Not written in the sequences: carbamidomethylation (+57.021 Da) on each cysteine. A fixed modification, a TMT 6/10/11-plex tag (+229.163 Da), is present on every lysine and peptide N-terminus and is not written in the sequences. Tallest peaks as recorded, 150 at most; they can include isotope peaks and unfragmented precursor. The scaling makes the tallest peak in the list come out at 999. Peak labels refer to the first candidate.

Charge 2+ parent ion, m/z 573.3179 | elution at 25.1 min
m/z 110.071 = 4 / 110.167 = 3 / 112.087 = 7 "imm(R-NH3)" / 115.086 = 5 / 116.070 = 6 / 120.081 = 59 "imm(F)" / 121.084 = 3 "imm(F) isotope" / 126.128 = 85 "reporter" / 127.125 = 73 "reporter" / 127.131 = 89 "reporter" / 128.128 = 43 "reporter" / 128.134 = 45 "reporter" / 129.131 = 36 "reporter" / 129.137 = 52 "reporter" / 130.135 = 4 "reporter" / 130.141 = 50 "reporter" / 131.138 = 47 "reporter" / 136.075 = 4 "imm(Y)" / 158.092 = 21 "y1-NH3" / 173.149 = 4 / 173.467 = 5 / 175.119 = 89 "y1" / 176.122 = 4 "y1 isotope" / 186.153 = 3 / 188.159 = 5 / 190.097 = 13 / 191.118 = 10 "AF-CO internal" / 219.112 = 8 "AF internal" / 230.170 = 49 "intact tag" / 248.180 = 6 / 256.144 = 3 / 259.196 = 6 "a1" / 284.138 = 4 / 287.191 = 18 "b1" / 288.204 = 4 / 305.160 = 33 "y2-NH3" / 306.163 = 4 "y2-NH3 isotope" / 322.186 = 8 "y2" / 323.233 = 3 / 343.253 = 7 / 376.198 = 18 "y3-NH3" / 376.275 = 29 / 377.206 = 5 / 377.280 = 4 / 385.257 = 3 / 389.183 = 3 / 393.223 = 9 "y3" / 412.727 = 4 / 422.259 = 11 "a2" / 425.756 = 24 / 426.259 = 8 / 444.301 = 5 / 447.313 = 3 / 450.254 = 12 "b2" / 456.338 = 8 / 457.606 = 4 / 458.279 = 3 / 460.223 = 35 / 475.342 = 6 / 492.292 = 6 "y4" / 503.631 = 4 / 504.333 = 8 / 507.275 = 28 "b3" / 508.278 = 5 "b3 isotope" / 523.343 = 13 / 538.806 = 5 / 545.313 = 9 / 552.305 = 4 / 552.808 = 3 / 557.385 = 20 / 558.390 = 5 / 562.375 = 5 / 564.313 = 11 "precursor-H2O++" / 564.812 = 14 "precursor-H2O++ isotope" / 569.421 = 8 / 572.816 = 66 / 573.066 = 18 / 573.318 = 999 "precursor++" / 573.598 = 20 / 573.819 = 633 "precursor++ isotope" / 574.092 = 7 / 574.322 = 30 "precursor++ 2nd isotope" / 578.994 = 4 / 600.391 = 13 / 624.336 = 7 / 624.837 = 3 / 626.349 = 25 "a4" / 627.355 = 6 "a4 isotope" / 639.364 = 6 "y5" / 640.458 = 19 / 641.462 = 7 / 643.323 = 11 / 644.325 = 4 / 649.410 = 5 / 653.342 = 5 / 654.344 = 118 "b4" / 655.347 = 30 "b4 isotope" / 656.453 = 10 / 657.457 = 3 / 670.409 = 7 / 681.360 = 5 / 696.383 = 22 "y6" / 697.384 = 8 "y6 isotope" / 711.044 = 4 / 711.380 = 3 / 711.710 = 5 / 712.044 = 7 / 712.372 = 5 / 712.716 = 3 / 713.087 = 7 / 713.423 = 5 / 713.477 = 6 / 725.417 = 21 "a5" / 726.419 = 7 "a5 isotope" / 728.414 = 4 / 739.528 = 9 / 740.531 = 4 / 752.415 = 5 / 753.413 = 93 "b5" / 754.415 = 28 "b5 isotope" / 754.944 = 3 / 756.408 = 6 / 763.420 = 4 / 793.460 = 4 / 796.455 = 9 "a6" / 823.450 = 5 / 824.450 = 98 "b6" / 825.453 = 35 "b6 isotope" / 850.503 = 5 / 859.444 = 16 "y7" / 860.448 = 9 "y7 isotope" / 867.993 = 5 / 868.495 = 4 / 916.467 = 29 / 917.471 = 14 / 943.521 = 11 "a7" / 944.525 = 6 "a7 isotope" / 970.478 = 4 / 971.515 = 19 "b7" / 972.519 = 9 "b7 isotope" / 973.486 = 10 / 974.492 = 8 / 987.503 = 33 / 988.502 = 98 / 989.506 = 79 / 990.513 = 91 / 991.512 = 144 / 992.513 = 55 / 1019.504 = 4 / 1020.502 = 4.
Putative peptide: GYGFVAFR - very strong, 99%
Mods: only the fixed ones | Theoretical neutral mass: 1144.6232 Da | Bond coverage: 7 of 7 | Protein: Putative polyadenylated RNA protein (CTHT_0071140, G0SFK3) | Protein positions: 225-232 | Protein's organism: Chaetomium thermophilum | Measured neutral mass: 1144.621 Da | Residues the ladder does not order: none

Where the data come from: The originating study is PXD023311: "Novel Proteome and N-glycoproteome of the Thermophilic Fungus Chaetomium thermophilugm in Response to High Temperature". The analysed material came from Thermochaetoides thermophila. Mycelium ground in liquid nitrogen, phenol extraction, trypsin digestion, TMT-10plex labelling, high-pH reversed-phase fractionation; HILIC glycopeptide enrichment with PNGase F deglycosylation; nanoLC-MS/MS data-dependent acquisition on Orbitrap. Sample conditions: strain: CGMCC 3.17990; material: mycelium; medium: CCM medium; time: 3 days growth; temperature: 30, 50 and 55 °C mixed in one TMT set; fraction: 16. The enzyme used for digestion was trypsin. Acquisition: HCD on Q Exactive Plus.